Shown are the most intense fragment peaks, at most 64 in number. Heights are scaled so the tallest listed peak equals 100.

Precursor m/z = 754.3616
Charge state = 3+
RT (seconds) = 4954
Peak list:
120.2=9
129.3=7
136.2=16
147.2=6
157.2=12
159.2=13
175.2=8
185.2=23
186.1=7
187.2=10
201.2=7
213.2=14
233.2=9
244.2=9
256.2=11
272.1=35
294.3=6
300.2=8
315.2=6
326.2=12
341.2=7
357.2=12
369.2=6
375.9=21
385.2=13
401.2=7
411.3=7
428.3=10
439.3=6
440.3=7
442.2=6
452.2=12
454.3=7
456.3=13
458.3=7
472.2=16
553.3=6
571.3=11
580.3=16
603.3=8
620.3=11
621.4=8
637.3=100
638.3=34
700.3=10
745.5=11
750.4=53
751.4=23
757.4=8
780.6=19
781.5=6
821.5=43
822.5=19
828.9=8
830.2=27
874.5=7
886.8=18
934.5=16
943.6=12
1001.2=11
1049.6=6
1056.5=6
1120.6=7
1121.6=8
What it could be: {"GDVLADGPSTDLGELALGQNM(+31.99)R": "85%", "something else": "15%"}
Modifications: dioxidation on M21 | Mass error: -0.5 ppm | Intensity explained: 54% | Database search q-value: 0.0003 | Observed mass: 2260.063 Da
Peaks accounted for:
| m/z | ion |
|---|---|
| 175.2 | y1 +R |
| 452.2 | y3 +NM(+31.99) |
| 580.3 | y4 +Q |
| 637.3 | y5 +G |
| 750.4 | y6 +L |
| 375.9 | y6^2 |
| 821.5 | y7 +A |
| 411.3 | y7^2 |
| 934.5 | y8 +L |
| 1120.6 | y10 +GE |
| 272.1 | b3 +GDV |
| 385.2 | b4 +L |
| 456.3 | b5 +A |
| 571.3 | b6 +D |
| 157.2 | y1-H2O |
| 620.3 | y5-NH3 |
| 553.3 | b6-H2O |
| 244.2 | a3 |
| 357.2 | a4 |
| 428.3 | a5 |
| 638.3 | y5 iso1 |
| 751.4 | y6 iso1 |
| 822.5 | y7 iso1 |

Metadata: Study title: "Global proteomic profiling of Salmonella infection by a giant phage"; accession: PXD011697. The sample: organism: Salmonella enterica serovar Typhimurium; material: cells; medium: M9CA medium with glucose. Digestion was done with trypsin. Acquisition instrument: Orbitrap Fusion Lumos. Fragment m/z values are accurate only to about 0.5.